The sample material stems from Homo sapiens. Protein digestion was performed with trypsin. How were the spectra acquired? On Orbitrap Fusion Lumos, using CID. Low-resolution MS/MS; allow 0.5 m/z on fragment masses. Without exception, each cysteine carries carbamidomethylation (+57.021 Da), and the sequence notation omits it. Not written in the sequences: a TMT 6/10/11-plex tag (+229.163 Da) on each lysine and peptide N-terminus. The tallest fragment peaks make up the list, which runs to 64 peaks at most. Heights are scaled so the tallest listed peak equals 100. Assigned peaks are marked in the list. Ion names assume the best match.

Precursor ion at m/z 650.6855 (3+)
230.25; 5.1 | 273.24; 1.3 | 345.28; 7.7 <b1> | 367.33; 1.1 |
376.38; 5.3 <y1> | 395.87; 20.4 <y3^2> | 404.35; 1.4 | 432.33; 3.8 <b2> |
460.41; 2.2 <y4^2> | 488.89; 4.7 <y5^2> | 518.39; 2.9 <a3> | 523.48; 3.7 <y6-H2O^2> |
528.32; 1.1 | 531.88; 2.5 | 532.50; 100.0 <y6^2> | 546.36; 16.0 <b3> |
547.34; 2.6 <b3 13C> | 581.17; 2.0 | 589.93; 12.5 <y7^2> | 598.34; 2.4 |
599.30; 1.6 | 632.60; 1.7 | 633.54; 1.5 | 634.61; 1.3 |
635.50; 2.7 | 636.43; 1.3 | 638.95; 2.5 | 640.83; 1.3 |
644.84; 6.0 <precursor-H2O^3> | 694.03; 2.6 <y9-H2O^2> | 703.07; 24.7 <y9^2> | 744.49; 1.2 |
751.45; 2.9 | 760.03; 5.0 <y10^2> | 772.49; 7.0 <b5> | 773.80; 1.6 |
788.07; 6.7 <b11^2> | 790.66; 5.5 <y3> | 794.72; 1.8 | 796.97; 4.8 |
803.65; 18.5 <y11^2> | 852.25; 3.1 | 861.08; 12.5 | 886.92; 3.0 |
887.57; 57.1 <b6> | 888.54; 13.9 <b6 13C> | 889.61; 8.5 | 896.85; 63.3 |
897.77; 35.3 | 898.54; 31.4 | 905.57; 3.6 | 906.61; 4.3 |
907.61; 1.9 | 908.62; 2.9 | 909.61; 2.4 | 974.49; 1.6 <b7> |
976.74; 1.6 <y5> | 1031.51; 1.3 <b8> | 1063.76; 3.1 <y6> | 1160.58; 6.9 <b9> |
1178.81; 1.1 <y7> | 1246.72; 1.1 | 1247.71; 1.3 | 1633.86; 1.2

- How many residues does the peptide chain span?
  A total of 12 residues.

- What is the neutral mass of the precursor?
  1949.035 Da, from (m/z − 1.00728) × 3.

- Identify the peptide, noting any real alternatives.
  DSNPEDSGEGKK
Reliability: 99%

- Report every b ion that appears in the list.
  b1, b2, b3, b5, b6, b7, b8, b9 and b11.

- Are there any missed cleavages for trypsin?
  The number of missed sites is 1: after K11.

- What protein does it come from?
  Ankyrin repeat and MYND domain-containing protein 2 (ANKMY2, Q8IV38), residues 406 to 417.